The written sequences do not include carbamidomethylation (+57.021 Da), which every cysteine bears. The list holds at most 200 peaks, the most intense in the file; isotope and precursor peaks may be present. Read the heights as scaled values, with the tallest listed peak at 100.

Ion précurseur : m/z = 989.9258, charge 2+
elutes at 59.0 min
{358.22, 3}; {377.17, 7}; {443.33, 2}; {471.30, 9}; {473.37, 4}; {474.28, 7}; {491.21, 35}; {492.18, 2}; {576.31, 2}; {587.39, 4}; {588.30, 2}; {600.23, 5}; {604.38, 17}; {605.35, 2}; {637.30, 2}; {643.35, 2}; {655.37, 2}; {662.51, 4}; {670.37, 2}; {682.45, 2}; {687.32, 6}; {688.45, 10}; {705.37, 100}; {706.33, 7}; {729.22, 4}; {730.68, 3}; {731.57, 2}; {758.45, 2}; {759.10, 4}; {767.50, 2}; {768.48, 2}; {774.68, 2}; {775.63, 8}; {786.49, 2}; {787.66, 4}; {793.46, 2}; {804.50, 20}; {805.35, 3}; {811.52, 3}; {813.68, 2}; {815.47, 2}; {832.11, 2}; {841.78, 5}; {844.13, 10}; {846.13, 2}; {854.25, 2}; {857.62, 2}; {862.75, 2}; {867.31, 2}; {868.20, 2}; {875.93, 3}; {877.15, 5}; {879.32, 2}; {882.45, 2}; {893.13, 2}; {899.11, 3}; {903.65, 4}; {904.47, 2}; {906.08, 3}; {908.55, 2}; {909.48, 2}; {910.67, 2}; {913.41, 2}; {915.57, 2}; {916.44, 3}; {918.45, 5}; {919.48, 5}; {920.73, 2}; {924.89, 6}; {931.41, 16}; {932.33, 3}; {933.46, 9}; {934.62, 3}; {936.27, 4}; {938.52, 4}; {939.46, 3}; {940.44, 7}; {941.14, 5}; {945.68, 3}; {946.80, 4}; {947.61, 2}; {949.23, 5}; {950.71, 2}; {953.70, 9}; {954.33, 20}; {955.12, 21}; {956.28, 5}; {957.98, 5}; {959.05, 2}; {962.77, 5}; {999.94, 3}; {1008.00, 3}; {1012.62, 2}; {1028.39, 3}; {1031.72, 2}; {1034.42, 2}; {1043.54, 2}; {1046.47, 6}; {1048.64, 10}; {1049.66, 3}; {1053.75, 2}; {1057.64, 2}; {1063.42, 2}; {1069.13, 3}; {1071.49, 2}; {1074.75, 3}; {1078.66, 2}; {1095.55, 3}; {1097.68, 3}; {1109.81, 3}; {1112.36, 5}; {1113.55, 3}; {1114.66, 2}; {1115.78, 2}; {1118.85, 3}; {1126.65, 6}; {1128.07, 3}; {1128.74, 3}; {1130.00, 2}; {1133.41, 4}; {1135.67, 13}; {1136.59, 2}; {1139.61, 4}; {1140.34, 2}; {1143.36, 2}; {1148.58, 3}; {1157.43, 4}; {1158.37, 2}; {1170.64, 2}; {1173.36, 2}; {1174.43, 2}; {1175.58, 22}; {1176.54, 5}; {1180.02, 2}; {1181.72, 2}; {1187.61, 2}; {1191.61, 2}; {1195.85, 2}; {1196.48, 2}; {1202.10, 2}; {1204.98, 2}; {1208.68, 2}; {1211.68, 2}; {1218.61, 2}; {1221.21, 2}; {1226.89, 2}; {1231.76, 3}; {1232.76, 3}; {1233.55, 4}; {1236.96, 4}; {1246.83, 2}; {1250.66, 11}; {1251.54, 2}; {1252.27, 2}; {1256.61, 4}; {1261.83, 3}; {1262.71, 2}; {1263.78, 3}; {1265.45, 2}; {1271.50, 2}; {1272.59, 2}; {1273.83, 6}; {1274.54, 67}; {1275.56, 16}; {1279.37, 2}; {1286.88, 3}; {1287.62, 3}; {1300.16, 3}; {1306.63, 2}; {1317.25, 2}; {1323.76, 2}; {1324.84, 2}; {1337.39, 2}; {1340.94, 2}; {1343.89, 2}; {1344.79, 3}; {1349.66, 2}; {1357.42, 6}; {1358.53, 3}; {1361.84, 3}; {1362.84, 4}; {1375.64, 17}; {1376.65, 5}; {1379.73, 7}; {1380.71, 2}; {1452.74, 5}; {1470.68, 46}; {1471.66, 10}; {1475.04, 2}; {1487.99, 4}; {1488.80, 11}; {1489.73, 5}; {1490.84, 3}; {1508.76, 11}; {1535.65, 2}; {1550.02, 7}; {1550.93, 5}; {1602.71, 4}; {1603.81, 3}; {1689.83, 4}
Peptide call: (ac)-ADEIEEDSDEVTLNSDR (prob. 0.99)
Mods: acetylation on the N-terminus | Molecular formula: C78H123N21O39 | Calculated monoisotopic mass: 1977.8287 Da | Backbone bonds with an ion: 13 of 16 | Precursor neutral mass: 1977.837 Da
Interpreted peaks:
b(3)	358.22
y(3)	377.17
a(4)	443.33
b(4)	471.30
y(4)	491.21
y(4) isotope	492.18
y(5)	604.38
y(5) isotope	605.35
y(6)-17	688.45
y(6)	705.37
y(6) isotope	706.33
y(7)	804.50
y(7) isotope	805.35
b(7)	844.13
y(8)-18	915.57
b(8)	931.41
b(8) isotope	932.33
y(8)	933.46
y(8) isotope	934.62
b(9)	1046.47
y(9)	1048.64
y(9) isotope	1049.66
y(10)	1135.67
y(10) isotope	1136.59
b(10)	1175.58
b(10) isotope	1176.54
y(11)	1250.66
y(11) isotope	1251.54
b(11)-18	1256.61
b(11)	1274.54
b(11) isotope	1275.56
b(12)	1375.64
b(12) isotope	1376.65
y(12)	1379.73
y(12) isotope	1380.71
b(13)-18	1470.68
b(13)-18 isotope	1471.66
b(13)	1488.80
b(13) isotope	1489.73
y(13)	1508.76
b(14)	1602.71
b(15)	1689.83

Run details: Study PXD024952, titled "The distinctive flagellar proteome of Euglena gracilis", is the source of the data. Sample: Euglena gracilis. The sample: strain: Z1; medium: Hutner's medium; material: flagellar fraction. Peptides were generated by digestion with trypsin. Fragmentation: CID; instrument: LTQ Orbitrap Velos. Low-resolution MS/MS; allow 0.5 m/z on fragment masses.